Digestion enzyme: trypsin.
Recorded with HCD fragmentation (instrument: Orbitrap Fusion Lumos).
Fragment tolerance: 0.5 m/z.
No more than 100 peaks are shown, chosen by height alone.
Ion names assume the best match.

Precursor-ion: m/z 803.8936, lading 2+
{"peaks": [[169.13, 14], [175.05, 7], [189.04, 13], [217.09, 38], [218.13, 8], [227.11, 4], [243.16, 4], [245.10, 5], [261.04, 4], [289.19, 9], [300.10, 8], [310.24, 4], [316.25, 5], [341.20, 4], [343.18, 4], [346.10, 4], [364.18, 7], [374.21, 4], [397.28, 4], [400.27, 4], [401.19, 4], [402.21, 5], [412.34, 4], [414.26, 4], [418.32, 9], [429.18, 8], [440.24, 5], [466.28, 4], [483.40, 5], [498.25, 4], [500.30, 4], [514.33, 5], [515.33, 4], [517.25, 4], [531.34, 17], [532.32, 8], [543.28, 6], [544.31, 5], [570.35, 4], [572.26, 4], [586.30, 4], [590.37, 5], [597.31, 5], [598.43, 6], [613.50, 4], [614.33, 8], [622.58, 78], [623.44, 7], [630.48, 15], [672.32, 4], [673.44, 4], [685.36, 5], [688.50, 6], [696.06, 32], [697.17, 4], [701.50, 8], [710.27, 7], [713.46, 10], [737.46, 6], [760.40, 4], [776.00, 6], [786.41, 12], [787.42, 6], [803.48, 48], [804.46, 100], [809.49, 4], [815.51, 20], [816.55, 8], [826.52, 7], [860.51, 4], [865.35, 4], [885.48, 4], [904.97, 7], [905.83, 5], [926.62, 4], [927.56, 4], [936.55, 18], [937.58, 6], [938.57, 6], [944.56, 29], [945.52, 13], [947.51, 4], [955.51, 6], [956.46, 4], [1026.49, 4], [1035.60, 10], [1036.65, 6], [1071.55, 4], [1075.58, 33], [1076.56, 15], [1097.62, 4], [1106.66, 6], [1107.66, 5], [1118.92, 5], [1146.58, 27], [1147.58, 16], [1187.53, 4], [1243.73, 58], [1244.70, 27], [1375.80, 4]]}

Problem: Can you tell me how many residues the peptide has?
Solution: The peptide has 15 residues.

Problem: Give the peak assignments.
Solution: 189.04 a2, 217.09 b2, 289.19 y3, 346.10 b3-H2O, 364.18 b3, 400.27 y4-H2O, 401.19 y4-NH3, 418.32 y4, 531.34 y5, 532.32 b5, 622.58 y12^2+, 630.48 y6, 696.06 y13^2+, 701.50 y7, 760.40 y14^2+, 815.51 y8, 816.55 y8 13C, 926.62 y9-H2O, 927.56 y9-NH3, 944.56 y9, 945.52 y9 13C, 1075.58 y10, 1146.58 y11, 1147.58 y11 13C, 1243.73 y12, 1244.70 y12 13C

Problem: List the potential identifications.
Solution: SEFPAMENAVLEAAK (99%)

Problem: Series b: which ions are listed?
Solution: b2, b3 and b5.

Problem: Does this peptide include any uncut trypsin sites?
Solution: It has none.